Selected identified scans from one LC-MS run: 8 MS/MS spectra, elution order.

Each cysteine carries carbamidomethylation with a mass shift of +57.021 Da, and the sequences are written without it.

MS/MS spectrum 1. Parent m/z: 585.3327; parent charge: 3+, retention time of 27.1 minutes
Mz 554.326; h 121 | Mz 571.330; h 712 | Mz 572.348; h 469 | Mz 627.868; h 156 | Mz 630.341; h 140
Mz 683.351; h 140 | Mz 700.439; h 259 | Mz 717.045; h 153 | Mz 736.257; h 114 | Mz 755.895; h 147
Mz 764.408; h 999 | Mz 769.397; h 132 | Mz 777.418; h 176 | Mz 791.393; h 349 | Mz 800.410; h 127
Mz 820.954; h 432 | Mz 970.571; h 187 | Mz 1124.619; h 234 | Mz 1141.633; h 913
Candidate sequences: {"ILGDTIGNGNVKPAASVK": "90%"}
Mods: none | Molecular formula: C76H132N22O25 | Cleavages seen: 7 of 17 | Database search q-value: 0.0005
Assigned peaks: {"572.348": "y6+", "700.439": "y7+", "970.571": "y10+", "1141.633": "y12+", "571.330": "y12++", "627.868": "y13++", "764.408": "y16++", "820.954": "y17++", "554.326": "y6-H2O+", "1124.619": "y12-NH3+", "755.895": "y16-NH3++"}

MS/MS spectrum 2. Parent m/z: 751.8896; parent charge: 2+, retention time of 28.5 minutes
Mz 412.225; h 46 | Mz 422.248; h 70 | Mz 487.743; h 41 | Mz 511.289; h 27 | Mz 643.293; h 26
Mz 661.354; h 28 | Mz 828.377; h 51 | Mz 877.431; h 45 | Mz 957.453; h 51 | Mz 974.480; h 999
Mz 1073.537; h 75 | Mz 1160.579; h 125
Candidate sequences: {"LSAASVPSESLENAK": "90%"}
Mods: none | Molecular formula: C63H107N17O25 | Cleavages seen: 5 of 14 | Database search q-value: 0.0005
Assigned peaks: {"661.354": "y6+", "877.431": "y8+", "974.480": "y9+", "487.743": "y9++", "1073.537": "y10+", "1160.579": "y11+", "957.453": "y9-NH3+", "412.225": "b5-H2O+", "511.289": "b6-H2O+", "643.293": "internal PSESLE"}

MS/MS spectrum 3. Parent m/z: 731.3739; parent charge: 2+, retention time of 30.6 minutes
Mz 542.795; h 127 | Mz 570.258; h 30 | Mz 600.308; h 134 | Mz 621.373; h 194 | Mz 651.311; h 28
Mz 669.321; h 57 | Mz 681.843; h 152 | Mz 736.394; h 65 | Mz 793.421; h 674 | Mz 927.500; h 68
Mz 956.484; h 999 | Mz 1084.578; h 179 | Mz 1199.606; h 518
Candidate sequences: {"VYDKYGDYIGIR": "99%"}
Mods: none | Molecular formula: C68H100N16O20 | Cleavages seen: 7 of 11 | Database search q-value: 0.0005
Assigned peaks: {"621.373": "y5+", "736.394": "y6+", "793.421": "y7+", "956.484": "y8+", "1084.578": "y9+", "542.795": "y9++", "1199.606": "y10+", "600.308": "y10++", "681.843": "y11++", "669.321": "b5+", "651.311": "b5-H2O+", "570.258": "internal YDKY"}

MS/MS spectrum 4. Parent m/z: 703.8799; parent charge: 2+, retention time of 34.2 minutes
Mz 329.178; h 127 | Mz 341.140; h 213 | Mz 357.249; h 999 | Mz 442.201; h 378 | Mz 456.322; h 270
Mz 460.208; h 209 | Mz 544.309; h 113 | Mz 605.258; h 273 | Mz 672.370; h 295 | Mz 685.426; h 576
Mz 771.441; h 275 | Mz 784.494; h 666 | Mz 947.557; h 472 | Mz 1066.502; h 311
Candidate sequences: {"[Acetyl]-ATSGTYVTQVPLK": "90%"}
Mods: acetylation on the N-terminus | Molecular formula: C63H103N15O21 | Cleavages seen: 5 of 12 | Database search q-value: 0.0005
Assigned peaks: {"357.249": "y3+", "456.322": "y4+", "685.426": "y6+", "784.494": "y7+", "947.557": "y8+", "460.208": "b5+", "544.309": "y10-H2O++", "442.201": "b5-H2O+", "605.258": "b6-H2O+"}

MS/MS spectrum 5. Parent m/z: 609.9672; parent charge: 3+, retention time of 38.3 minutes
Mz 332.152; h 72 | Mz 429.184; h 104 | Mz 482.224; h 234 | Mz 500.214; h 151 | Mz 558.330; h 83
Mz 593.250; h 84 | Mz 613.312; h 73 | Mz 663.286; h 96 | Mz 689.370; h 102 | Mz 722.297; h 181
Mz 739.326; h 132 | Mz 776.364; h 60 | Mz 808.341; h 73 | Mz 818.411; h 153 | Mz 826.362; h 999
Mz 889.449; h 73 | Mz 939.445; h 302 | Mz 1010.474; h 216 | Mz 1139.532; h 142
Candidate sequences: {"LIYPAMEALSQEYGDK": "90%"}
Mods: none | Molecular formula: C82H126N18O27S | Cleavages seen: 7 of 15 | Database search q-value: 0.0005
Assigned peaks: {"482.224": "y4+", "739.326": "y6+", "826.362": "y7+", "939.445": "y8+", "1010.474": "y9+", "1139.532": "y10+", "558.330": "b5+", "689.370": "b6+", "818.411": "b7+", "889.449": "b8+", "722.297": "y6-NH3+", "808.341": "y7-H2O+", "500.214": "internal PAMEA"}

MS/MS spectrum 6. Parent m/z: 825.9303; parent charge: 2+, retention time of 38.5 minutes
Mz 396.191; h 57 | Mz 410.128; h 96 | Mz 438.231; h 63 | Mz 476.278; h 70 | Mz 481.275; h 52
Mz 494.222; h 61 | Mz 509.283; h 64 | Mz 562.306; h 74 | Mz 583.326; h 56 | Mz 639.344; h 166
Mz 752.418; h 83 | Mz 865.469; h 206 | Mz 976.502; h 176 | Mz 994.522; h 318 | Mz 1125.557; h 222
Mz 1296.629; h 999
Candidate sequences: {"AGILGNMQNLYETVK": "90%"}
Mods: none | Molecular formula: C72H119N19O23S | Cleavages seen: 6 of 14 | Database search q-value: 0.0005 | Species: Arabidopsis thaliana
Assigned peaks: {"476.278": "y4+", "639.344": "y5+", "752.418": "y6+", "994.522": "y8+", "1125.557": "y9+", "1296.629": "y11+", "976.502": "y8-H2O+"}

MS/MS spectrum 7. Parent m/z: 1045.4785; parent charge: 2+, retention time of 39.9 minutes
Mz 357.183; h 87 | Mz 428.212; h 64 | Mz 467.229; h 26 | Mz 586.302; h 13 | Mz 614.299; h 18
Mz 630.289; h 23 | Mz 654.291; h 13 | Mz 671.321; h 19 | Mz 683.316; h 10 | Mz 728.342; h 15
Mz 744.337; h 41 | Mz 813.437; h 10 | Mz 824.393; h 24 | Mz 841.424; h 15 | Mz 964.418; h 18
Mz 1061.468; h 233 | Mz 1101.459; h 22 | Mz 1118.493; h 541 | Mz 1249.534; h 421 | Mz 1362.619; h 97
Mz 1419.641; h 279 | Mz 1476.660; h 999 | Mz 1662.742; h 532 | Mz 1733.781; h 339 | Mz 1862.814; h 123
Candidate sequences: {"NLEAWGGLMGPGYNYYER": "99%"}
Mods: none | Molecular formula: C95H132N24O28S | Cleavages seen: 13 of 17 | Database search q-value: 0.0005
Assigned peaks: {"467.229": "y3+", "630.289": "y4+", "744.337": "y5+", "964.418": "y7+", "1061.468": "y8+", "1118.493": "y9+", "1249.534": "y10+", "1362.619": "y11+", "1419.641": "y12+", "1476.660": "y13+", "1662.742": "y14+", "1733.781": "y15+", "1862.814": "y16+", "357.183": "b3+", "428.212": "b4+", "614.299": "b5+", "671.321": "b6+", "728.342": "b7+", "841.424": "b8+", "1101.459": "y9-NH3+", "654.291": "b6-NH3+", "824.393": "b8-NH3+", "586.302": "a5+"}

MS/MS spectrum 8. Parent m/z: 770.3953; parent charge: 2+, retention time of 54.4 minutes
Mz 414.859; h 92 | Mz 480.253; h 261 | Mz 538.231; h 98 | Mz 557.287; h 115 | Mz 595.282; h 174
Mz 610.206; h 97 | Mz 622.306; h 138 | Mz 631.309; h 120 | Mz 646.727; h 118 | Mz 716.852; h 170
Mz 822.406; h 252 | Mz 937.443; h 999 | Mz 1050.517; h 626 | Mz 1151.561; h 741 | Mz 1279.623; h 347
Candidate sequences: {"LFQTIDNLDYAAR": "99%"}
Mods: none | Molecular formula: C69H106N18O22 | Cleavages seen: 7 of 12 | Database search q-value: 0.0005
Assigned peaks: {"480.253": "y4+", "595.282": "y5+", "822.406": "y7+", "937.443": "y8+", "1050.517": "y9+", "1151.561": "y10+", "1279.623": "y11+", "631.309": "y11-H2O++"}

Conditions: The sample is from Arabidopsis thaliana. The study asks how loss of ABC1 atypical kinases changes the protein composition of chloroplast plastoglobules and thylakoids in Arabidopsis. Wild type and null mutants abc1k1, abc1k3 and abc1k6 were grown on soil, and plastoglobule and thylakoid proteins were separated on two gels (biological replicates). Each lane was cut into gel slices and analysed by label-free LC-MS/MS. Experimental condition: strain: Col-0; time: 2.5 weeks growth; medium: soil, 16 hour photoperiod. Digestion: trypsin. For these measurements the instrument was Q Exactive.